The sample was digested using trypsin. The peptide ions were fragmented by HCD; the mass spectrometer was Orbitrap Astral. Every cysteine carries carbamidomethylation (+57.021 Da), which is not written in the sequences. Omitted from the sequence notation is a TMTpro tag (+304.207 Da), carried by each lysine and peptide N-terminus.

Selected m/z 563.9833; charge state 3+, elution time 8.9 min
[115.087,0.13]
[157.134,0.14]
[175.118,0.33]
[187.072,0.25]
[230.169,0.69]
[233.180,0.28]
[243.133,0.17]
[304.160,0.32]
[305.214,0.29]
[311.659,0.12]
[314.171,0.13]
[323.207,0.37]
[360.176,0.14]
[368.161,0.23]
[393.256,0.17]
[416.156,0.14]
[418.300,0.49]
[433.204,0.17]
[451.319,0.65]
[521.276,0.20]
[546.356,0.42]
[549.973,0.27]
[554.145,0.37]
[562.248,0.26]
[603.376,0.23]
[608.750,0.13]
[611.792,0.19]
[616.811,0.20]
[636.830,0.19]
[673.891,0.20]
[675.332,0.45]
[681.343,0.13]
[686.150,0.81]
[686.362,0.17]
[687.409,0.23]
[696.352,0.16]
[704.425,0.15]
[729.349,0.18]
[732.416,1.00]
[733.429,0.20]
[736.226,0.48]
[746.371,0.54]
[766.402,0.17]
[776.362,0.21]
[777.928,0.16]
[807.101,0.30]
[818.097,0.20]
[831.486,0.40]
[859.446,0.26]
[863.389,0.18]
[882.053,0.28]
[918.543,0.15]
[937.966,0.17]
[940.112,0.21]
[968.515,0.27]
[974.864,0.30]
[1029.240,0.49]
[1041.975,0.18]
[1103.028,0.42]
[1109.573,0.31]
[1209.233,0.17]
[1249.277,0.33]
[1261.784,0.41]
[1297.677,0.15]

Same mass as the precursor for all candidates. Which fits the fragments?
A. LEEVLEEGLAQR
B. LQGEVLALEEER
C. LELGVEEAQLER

Answer: B
Matching b and y ions: 3 for A, 13 for B and 4 for C.

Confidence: secure, 99%
Assigned peaks: 732.416 (b4), 746.371 (y6), 418.300 (b1), 675.332 (y5), 546.356 (b2), 831.486 (b5), 175.118 (y1), 304.160 (y2), 305.214 (cleaved tag), 562.248 (y4), 859.446 (y7), 603.376 (b3), 636.830 (y11 2+), 729.349 (y6-NH3), 433.204 (y3), 704.425 (a4), 314.171 (internal ALE)